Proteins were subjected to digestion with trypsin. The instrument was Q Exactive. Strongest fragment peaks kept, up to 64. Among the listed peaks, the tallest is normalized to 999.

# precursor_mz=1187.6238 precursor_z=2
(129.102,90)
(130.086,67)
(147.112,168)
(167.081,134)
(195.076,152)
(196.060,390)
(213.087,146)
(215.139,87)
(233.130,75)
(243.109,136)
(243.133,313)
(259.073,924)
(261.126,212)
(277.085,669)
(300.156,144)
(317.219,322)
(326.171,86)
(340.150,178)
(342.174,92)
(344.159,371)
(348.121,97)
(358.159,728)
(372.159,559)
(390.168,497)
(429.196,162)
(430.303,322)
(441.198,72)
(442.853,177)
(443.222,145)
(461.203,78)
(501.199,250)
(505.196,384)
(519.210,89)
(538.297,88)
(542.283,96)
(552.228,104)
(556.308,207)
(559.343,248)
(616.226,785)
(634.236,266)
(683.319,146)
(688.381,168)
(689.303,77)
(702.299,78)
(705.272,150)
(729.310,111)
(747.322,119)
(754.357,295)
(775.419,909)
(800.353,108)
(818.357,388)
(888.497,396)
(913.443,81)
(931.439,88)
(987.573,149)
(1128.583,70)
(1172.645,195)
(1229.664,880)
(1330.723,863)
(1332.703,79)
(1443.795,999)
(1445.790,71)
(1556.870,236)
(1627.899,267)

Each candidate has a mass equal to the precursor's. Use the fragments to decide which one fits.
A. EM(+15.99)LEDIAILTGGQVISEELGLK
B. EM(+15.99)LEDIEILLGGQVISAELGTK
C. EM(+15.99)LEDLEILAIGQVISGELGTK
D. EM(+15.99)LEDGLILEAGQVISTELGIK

A, peptide EM(+15.99)LEDIAILTGGQVISEELGLK. b and y ion matches: 21 for A, 7 for B, 7 for C and 8 for D.

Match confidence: 99%
Fragment ions: 129.102: y1-18; 130.086: y1-17; 147.112: y1; 213.087: b2-64; 215.139: int LT; 233.130: int M(+15.99)L-28; 243.109: int GGQ; 243.133: int LE; 259.073: b2-18; 261.126: int M(+15.99)L; 277.085: b2; 300.156: int DIA; 317.219: y3; 326.171: b3-64; 340.150: int LED-18; 342.174: int GGQV; 358.159: int LED; 372.159: b3-18; 390.168: b3; 429.196: int EDIA; 430.303: y4; 501.199: b4-18; 505.196: int M(+15.99)LED; 519.210: b4; 559.343: y5; 616.226: b5-18; 634.236: b5; 683.319: b6-64; 688.381: y6; 729.310: b6-18; 747.322: b6; 754.357: b7-64; 775.419: y7; 800.353: b7-18; 818.357: b7; 888.497: y8; 913.443: b8-18; 931.439: b8; 987.573: y9; 1172.645: y11; 1229.664: y12; 1330.723: y13; 1443.795: y14; 1556.870: y15; 1627.899: y16